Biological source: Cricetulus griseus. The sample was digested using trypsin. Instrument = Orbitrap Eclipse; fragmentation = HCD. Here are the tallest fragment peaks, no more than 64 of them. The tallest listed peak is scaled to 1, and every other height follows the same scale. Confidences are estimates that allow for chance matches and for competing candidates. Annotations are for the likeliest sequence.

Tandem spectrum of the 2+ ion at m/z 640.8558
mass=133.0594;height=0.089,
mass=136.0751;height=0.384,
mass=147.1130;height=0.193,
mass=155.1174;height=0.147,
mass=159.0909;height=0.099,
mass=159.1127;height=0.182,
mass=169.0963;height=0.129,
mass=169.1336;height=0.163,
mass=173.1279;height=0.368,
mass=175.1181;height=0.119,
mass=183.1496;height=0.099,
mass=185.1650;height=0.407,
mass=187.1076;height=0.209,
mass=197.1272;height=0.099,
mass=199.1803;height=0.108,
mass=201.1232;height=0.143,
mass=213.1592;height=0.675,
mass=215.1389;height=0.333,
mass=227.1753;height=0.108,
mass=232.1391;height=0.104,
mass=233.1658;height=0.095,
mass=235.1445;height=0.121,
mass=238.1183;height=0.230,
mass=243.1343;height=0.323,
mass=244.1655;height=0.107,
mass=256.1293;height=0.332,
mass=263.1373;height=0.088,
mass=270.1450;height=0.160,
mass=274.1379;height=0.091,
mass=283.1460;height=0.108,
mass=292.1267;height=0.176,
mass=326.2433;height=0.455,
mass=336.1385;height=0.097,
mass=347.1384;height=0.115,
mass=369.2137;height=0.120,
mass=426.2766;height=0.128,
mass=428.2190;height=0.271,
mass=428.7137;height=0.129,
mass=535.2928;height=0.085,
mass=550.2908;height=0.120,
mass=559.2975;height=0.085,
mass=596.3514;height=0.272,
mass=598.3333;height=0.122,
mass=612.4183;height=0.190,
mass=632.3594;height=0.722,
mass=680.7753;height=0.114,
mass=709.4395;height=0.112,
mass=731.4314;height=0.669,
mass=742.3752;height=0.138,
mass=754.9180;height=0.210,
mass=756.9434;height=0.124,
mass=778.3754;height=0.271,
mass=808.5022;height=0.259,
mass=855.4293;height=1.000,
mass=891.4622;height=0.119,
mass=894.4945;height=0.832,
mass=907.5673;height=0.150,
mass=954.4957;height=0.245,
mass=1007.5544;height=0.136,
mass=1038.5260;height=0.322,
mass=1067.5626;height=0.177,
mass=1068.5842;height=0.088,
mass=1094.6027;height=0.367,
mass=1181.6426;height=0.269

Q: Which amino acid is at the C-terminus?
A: That is lysine (K).

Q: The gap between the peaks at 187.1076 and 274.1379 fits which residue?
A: A gap of 87.0303 fits serine (S), residue mass 87.0320.

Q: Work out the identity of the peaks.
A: 147.1130 y1 +K, 632.3594 y6, 731.4314 y7 +V, 894.4945 y8 +Y, 1094.6027 y10 +SL, 1181.6426 y11 +S, 187.1076 b2 +VS, 274.1379 b3 +S, 550.2908 b5 +LY, 169.0963 b2-H2O, 256.1293 b3-H2O, 369.2137 b4-H2O, 159.1127 a2, 136.0751 imm Y

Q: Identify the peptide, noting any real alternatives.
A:
1. VSSLYVGSDLLK 99%

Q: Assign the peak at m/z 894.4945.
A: The ion at m/z 894.4945 is y8, corresponding to the last 8 residues (YVGSDLLK), charge 1+.